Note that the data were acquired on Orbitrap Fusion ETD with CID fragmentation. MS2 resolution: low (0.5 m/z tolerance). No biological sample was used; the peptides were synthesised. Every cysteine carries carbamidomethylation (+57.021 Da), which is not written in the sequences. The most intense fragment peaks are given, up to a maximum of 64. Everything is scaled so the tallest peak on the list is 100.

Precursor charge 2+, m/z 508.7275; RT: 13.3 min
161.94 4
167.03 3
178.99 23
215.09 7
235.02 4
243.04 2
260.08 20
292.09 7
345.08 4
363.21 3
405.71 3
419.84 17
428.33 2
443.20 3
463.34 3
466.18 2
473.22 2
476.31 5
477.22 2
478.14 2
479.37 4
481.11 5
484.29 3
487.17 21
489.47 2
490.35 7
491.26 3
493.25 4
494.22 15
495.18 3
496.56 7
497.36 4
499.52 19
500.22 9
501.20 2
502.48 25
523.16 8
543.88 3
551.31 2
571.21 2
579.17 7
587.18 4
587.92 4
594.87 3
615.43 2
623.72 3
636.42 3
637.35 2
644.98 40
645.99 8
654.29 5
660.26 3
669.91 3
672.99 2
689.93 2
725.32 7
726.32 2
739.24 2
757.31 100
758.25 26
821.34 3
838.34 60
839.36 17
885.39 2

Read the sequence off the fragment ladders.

The precursor at m/z 508.7275, charge 2+, has a neutral mass of 1015.440 Da.

y series from the C-terminal end, starting value H2O + H+ (19.018):
y1 178.99: +159.97 = C(+57.02)
y2 292.09: +113.10 = L/I
y3 363.21: +71.12 = A
y4 523.16: +159.95 = C(+57.02)
y5 660.26: +137.10 = H
y6 757.31: +97.05 = P
y7 885.39: +128.08 = K/Q
Gap between the last y ion and the whole peptide (MH+): 131.06 = M

The b series is read from the N-terminus and starts from a proton (1.007):
b2 260.08: +259.07 = tentatively C(+57.02) + V, or K/Q + M, order unknown
b4 494.22: +234.14 = tentatively A + Y, or F + S, or H + P, or M(+15.99) + S, order unknown
b5 654.29: +160.07 = C(+57.02)
b6 725.32: +71.03 = A
b7 838.34: +113.02 = L/I
What remains between the final b ion and the whole peptide (MH+, less water)? 160.10 = C(+57.02)

Calculated mass 1015.440 Da; matched peptide MKPHCAIC. These steps cannot tell L from I or K from Q.

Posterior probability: 0.99
Annotated peaks: 178.99 (y1 +C), 292.09 (y2 +I), 363.21 (y3 +A), 523.16 (y4 +C), 660.26 (y5 +H), 757.31 (y6 +P), 885.39 (y7 +K), 443.20 (y7^2), 260.08 (b2 +MK), 494.22 (b4 +PH), 654.29 (b5 +C), 725.32 (b6 +A), 838.34 (b7 +I), 419.84 (b7^2), 345.08 (y3-18), 739.24 (y6-18), 243.04 (b2-17), 821.34 (b7-17), 466.18 (a4), 499.52 (precursor-18^2), 495.18 (b4+i), 726.32 (b6+i), 758.25 (y6+i), 839.36 (b7+i)